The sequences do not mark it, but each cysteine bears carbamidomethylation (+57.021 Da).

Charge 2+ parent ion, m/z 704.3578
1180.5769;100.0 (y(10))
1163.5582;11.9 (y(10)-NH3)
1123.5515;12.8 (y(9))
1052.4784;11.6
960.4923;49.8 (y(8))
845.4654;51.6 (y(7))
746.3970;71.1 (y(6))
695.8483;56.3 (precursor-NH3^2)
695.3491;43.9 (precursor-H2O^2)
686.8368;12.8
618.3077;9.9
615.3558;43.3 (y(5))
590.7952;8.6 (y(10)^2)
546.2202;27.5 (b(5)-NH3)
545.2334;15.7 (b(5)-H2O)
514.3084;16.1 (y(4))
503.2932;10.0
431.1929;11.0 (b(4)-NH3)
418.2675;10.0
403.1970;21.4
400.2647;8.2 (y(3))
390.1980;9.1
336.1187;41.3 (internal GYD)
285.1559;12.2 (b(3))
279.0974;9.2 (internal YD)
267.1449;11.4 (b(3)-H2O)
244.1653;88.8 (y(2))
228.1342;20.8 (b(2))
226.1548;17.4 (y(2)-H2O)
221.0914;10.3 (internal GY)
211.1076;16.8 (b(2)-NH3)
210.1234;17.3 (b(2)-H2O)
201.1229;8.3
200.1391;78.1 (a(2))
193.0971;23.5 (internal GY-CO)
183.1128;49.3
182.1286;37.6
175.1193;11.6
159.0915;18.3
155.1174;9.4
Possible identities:
  QVGYDVMTNRPK 99%
Mods: none | Formula: C60H98N18O19S | Explained intensity: 80% | Backbone bonds with an ion: 9 of 11 | Observed mass: 1406.701 Da | Order not shown by the fragments: Q1-V2, P11-K12

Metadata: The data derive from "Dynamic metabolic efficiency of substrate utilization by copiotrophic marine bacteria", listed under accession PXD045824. The study's record names Alteromonas macleodii and Ruegeria pomeroyi DSS-3. Experimental condition: strain: DSS-3; material: cells; medium: acetate. The proteins were cleaved with trypsin. The measurements were made on Orbitrap Fusion.